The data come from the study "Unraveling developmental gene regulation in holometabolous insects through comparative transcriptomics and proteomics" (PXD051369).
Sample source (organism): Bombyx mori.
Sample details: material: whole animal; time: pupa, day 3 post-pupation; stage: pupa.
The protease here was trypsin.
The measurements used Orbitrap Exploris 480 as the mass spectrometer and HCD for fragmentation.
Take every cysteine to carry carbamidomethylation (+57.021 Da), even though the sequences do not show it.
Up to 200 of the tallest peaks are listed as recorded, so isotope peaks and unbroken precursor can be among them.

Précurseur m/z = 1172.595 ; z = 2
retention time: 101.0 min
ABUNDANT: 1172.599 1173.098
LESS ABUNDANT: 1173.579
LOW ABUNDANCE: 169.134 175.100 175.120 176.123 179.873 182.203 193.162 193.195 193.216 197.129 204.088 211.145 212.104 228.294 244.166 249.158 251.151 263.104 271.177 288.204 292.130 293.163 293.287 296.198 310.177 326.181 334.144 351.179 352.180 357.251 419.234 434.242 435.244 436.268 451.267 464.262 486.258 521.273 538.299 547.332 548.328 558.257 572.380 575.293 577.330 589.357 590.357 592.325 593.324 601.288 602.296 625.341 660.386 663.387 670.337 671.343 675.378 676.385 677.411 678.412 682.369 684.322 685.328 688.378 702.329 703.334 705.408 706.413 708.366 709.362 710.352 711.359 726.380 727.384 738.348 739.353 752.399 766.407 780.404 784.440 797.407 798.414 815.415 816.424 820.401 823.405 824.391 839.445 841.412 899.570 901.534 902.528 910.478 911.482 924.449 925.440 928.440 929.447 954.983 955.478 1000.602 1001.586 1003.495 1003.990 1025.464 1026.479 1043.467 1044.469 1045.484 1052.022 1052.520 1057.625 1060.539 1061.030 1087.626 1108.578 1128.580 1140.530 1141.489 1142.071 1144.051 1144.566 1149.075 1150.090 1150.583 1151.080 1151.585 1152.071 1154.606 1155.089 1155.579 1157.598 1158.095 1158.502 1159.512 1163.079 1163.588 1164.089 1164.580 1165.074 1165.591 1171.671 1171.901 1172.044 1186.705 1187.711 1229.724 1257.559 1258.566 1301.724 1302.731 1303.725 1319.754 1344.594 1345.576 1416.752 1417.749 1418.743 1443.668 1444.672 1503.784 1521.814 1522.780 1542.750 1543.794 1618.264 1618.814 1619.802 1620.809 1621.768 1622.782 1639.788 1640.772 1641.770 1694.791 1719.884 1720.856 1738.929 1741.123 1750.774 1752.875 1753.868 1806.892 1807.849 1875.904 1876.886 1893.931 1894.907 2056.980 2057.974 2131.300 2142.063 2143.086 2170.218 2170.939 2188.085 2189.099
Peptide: [Gln->pyro-Glu]-QIPNRIPVVSVDDSDTSSYIR
How sure: 0.99
Bonds covered: 18 of 20; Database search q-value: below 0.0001; Stretches of unproven order: Q1-I2, P3-N4
What each peak is: 1172.599 is precursor++ | 1173.098 is precursor++ isotope | 726.380 is y(6) | 928.440 is y(8) | 1164.089 is precursor-H2O++ isotope | 1618.814 is b(15) | 1416.752 is b(13) | 1043.467 is y(9) | 1301.724 is b(12) | 1163.588 is precursor-H2O++ | 175.120 is y(1) | 1639.788 is y(15) | 1417.749 is b(13) isotope | 1164.580 is precursor-H2O++ 2nd isotope | 929.447 is y(8) isotope | 1302.731 is b(12) isotope | 705.408 is b(6) | 592.325 is b(5) | 727.384 is y(6) isotope | 1044.469 is y(9) isotope | 1000.602 is b(9) | 1344.594 is y(12) | 1752.875 is y(16) | 901.534 is b(8) | 434.242 is y(3)-NH3 | 1186.705 is b(11) | 1443.668 is y(13) | 677.411 is a(6) | 575.293 is b(5)-NH3 | 271.177 is y(2)-NH3 | 1753.868 is y(16) isotope | 688.378 is b(6)-NH3 | 1060.539 is y(19)++ | 1165.074 is precursor-H2O++ 3rd isotope | 288.204 is y(2) | 2057.974 is b(19) isotope | 1158.502 is y(10) | 1052.520 is y(19)-NH3++ isotope | 1052.022 is y(19)-NH3++ | 1257.559 is y(11) | 1087.626 is b(10) | 2056.980 is b(19) | 1893.931 is b(18) | 1503.784 is b(14) | 451.267 is y(3) | 435.244 is y(3)-NH3 isotope | 954.983 is y(17)++ | 212.104 is int PN | 197.129 is a(2) | 1159.512 is y(10) isotope | 1444.672 is y(13) isotope | 708.366 is y(6)-H2O | 538.299 is y(4) | 1806.892 is b(17) | 1542.750 is y(14) | 1418.743 is b(13) 2nd isotope | 1187.711 is b(11) isotope | 1875.904 is b(18)-H2O | 820.401 is y(15)++ | 752.399 is b(14)++ | 1003.990 is y(18)-NH3++ isotope | 593.324 is b(5) isotope | 1025.464 is y(9)-H2O | 1719.884 is b(16) | 706.413 is b(6) isotope | 841.412 is y(7) | 211.145 is int IP | 1621.768 is y(15)-H2O | 1303.725 is b(12) 2nd isotope | 176.123 is y(1) isotope | 824.391 is y(7)-NH3 | 1003.495 is y(18)-NH3++ | 296.198 is int PVV | 625.341 is y(5) | 1258.566 is y(11) isotope | 521.273 is y(4)-NH3 | 823.405 is y(7)-H2O | 1622.782 is y(15)-H2O isotope | 955.478 is y(17)++ isotope | 1108.578 is y(20)-NH3++ | 678.412 is a(6) isotope | 784.440 is b(7)-H2O